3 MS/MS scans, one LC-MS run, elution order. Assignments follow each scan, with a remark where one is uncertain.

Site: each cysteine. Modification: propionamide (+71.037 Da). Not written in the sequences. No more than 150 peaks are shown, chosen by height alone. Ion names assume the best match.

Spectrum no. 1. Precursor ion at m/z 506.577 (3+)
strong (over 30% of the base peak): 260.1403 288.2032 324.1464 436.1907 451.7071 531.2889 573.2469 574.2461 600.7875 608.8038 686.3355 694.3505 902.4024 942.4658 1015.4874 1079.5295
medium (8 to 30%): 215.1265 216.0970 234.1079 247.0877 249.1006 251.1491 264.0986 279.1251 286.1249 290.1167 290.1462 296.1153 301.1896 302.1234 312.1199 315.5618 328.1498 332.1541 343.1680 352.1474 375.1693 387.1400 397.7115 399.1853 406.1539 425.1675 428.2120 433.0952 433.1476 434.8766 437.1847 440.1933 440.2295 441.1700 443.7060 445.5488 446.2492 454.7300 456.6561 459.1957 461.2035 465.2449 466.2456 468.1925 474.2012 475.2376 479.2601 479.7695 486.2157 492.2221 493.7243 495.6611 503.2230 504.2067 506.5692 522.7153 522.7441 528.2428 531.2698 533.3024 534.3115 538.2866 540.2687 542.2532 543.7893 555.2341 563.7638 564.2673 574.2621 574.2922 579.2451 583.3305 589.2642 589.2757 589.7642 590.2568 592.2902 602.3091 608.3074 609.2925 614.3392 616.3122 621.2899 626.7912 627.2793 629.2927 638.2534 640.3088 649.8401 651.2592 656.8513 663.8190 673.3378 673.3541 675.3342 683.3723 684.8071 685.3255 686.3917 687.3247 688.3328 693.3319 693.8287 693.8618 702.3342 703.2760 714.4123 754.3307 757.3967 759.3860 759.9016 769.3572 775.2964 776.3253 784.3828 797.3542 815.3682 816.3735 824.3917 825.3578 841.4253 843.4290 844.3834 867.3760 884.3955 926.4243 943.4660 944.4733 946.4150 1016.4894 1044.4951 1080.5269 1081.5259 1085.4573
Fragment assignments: 260.1403: a3; 375.1693: b4; 399.1853: y6-H2O^2; 436.1907: y3; 451.7071: y7^2; 503.2230: b5; 555.2341: y4-H2O; 563.7638: y9-NH3^2; 564.2673: y9-NH3^2 iso1; 573.2469: y4; 574.2461: y4 iso1; 616.3122: b6; 685.3255: b7-H2O; 686.3355: y5; 797.3542: y6-H2O; 815.3682: y6; 816.3735: y6 iso1; 884.3955: y7-H2O; 902.4024: y7; 1015.4874: y8; 1016.4894: y8 iso1
Call: GT[Dehydrated]FSQLSELHCDK
Certainty: 65%
Other candidates: GTFS[Dehydrated]QLSELHCDK (prob. 25%)

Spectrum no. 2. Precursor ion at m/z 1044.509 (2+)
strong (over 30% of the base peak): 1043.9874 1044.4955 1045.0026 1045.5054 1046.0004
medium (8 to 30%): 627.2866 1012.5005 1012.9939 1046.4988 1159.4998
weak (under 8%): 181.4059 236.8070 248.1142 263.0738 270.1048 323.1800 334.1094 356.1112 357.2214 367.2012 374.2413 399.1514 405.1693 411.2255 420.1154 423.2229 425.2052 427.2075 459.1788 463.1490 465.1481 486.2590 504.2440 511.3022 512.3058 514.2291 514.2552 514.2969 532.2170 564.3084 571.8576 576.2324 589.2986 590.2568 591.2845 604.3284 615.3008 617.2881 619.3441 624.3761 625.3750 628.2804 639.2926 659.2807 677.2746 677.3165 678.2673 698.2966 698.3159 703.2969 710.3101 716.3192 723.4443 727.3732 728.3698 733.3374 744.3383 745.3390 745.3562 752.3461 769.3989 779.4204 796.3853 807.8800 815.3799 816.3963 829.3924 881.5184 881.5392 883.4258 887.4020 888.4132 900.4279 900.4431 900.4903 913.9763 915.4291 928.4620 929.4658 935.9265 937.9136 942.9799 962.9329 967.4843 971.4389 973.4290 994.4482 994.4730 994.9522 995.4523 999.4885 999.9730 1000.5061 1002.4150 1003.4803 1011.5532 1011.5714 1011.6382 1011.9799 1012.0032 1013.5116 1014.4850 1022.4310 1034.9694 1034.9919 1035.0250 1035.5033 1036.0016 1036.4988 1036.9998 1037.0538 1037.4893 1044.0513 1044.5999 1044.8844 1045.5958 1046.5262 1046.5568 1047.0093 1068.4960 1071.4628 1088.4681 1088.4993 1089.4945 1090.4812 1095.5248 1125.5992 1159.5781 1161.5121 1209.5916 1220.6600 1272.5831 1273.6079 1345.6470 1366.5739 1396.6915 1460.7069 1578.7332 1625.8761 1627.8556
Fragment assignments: 263.0738: b2; 334.1094: b3; 374.2413: y3; 399.1514: b4-CH4SO; 463.1490: b4; 511.3022: y4; 512.3058: y4 iso1; 576.2324: b5; 619.3441: y11^2; 624.3761: y5; 625.3750: y5 iso1; 659.2807: b6-H2O; 677.2746: b6; 723.4443: y6; 881.5184: y8; 962.9329: b17-NH3^2; 971.4389: b17^2; 1035.5033: parent-H2O^2; 1036.0016: parent-H2O^2 iso1; 1036.4988: parent-H2O^2 iso2; 1036.9998: parent-H2O^2 iso3; 1220.6600: y11-NH3; 1625.8761: y14
Call: DM[Oxidation]AELTCLNEASVLHNLK
Certainty: 99%
Other candidates: none in contention
Modifications: oxidation on M2
Bonds covered: 12 of 17
Residues whose order the peaks leave open: D1-M2, L8-E10, A11-S12, N16-L17

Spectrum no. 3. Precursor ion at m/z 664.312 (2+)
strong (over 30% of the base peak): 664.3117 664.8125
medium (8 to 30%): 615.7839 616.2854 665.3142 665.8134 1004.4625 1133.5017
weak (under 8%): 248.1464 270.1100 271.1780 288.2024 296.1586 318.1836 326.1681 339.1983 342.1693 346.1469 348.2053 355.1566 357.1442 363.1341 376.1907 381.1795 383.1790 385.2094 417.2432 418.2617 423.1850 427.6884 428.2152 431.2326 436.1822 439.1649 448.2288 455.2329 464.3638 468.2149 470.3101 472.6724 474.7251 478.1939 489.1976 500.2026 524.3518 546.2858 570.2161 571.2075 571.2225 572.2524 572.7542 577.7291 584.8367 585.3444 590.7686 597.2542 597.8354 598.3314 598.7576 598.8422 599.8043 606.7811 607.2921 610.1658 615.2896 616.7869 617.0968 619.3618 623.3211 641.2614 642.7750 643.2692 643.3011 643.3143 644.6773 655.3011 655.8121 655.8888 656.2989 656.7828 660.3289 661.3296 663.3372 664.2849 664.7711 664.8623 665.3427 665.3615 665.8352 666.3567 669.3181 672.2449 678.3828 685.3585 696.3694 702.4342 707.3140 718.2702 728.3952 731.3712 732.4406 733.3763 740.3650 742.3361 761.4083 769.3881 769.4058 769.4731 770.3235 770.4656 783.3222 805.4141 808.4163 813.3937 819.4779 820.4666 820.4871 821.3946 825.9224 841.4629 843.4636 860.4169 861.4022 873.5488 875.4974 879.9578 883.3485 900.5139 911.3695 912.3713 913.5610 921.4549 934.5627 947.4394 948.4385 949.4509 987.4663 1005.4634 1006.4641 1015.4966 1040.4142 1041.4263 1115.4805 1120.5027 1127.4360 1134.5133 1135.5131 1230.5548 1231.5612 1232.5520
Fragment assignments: 271.1780: y2-NH3; 288.2024: y2; 296.1586: a3; 381.1795: b4; 417.2432: y3; 468.2149: b5; 546.2858: y4; 597.2542: b6; 606.7811: y11-H2O^2; 615.7839: y11^2; 616.2854: y11^2 iso1; 616.7869: y11^2 iso2; 643.3011: y5-NH3; 655.3011: parent-H2O^2; 660.3289: y5; 661.3296: y5 iso1; 664.3117: parent^2; 664.8125: parent^2 iso1; 665.3142: parent^2 iso2; 665.8134: parent^2 iso3; 731.3712: y6; 860.4169: y7; 911.3695: b9; 912.3713: b9 iso1; 947.4394: y8; 948.4385: y8 iso1; 1004.4625: y9; 1005.4634: y9 iso1; 1006.4641: y9 iso2; 1040.4142: b10; 1041.4263: b10 iso1; 1115.4805: y10-H2O; 1133.5017: y10; 1134.5133: y10 iso1; 1135.5131: y10 iso2; 1230.5548: y11; 1231.5612: y11 iso1
Call: PPEGSEANEELR
Certainty: 99%
Other candidates: none in contention
Modifications: none
Bonds covered: 10 of 11
Residues whose order the peaks leave open: L11-R12

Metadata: The analysed material came from Homo sapiens. Recorded for this sample: material: cerebral cortex; clinical group: chronic traumatic encephalopathy; extract: sarkosyl-insoluble fraction. Digestion enzyme: trypsin. The mass spectrometer used for acquisition was timsTOF Pro.